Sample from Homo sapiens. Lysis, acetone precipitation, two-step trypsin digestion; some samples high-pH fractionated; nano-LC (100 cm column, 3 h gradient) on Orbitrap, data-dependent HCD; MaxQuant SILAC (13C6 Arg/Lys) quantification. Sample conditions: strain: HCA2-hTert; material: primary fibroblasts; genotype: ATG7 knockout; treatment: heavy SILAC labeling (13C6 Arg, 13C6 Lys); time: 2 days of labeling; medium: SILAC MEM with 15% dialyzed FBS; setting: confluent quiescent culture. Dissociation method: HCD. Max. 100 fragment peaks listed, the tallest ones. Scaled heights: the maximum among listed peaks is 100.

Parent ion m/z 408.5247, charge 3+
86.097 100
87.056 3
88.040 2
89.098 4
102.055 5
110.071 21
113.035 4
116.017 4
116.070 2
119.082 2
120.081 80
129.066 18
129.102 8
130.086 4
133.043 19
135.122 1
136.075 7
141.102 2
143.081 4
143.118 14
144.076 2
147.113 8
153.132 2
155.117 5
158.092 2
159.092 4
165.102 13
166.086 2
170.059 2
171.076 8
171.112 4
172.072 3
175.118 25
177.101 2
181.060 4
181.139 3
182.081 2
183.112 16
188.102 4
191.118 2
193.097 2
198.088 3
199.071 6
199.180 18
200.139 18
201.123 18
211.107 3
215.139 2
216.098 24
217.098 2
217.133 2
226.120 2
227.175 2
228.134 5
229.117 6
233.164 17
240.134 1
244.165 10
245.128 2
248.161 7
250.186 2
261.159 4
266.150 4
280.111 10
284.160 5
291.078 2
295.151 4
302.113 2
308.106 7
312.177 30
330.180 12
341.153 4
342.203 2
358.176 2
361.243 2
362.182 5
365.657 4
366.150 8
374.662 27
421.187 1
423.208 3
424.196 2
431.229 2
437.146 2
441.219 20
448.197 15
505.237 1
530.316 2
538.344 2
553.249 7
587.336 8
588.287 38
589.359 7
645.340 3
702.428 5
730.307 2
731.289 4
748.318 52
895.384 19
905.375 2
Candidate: TNLFC[Carbamidomethyl]FEHR
Match probability: 0.99
PTMs: carbamidomethylation on C5 | Elemental formula: C54H78N16O15S | Calculated mass: 1222.5553 Da | Mass error: -2.5 ppm | Intensity explained: 66% | From protein: Zinc finger protein-like 1 (ZFPL1, O95159) | Order not shown by the fragments: T1-N2
Peaks accounted for: y1 = 175.118 | y2 = 312.177 | y3 = 441.219 | y4 = 588.287 | y5 = 748.318 | y5++ = 374.662 | y6 = 895.384 | y6++ = 448.197 | b2 = 216.098 | y1-NH3 = 158.092 | y2-NH3 = 295.151 | y3-H2O = 423.208 | y3-NH3 = 424.196 | y5-H2O = 730.307 | y5-NH3 = 731.289 | y5-H2O++ = 365.657 | y5-NH3++ = 366.150 | y8-NH3++ = 553.249 | b2-H2O = 198.088 | b2-NH3 = 199.071 | a2 = 188.102 | int. NL-CO = 200.139 | int. NL = 228.134 | int. LF-CO = 233.164 | int. LF = 261.159 | int. FC[Carbamidomethyl]-CO = 280.111 | int. FC[Carbamidomethyl] = 308.106 | int. LFC[Carbamidomethyl] = 421.187 | int. C[Carbamidomethyl]FE = 437.146 | immonium L/I = 86.097 | immonium N = 87.056 | immonium E = 102.055 | immonium H = 110.071 | immonium F = 120.081 | immonium C(cam) = 133.043